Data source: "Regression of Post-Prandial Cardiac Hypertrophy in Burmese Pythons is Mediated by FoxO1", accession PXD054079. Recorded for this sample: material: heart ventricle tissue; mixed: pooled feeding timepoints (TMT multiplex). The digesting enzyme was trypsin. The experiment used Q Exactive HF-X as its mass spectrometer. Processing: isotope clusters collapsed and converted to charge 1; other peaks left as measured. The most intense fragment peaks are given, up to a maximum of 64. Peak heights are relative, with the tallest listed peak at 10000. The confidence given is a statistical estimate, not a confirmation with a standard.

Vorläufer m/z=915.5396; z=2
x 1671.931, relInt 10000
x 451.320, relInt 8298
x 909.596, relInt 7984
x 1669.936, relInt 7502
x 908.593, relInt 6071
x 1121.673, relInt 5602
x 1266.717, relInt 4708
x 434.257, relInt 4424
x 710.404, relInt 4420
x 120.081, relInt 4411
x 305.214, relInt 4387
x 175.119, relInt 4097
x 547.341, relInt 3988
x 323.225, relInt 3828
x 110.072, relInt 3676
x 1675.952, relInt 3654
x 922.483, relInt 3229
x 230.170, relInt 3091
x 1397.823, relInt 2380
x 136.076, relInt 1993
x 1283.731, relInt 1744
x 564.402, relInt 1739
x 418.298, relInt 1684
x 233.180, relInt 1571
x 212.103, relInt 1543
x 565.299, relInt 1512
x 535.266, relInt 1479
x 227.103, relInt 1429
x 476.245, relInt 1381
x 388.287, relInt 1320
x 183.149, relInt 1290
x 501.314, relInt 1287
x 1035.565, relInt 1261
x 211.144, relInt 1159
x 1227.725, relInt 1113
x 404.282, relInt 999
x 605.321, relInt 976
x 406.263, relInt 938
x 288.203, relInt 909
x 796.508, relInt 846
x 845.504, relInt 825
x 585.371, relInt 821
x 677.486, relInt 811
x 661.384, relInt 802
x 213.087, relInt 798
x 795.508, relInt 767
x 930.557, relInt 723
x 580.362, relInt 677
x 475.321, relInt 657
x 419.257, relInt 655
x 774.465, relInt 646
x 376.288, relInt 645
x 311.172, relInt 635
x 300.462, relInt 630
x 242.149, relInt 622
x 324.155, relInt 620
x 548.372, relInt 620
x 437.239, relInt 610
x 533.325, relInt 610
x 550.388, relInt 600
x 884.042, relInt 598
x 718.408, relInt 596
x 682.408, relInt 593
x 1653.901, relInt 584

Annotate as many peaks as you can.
[(175.119, "y1 +R"), (288.203, "y2 +I"), (585.371, "y5 +PLS"), (795.508, "y7 +PL"), (908.593, "y8 +L"), (1283.731, "y11 +YPD"), (434.257, "b1 +(+304.21)-E"), (547.341, "b2 +L"), (710.404, "b3 +Y"), (922.483, "b5 +PD"), (1035.565, "b6 +L"), (1266.717, "y11-17"), (406.263, "a1"), (682.408, "a3"), (136.076, "imm Y"), (305.214, "whole tag")]

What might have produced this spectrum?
{"(+304.21)-ELYPDLPLPLSIR": "high"}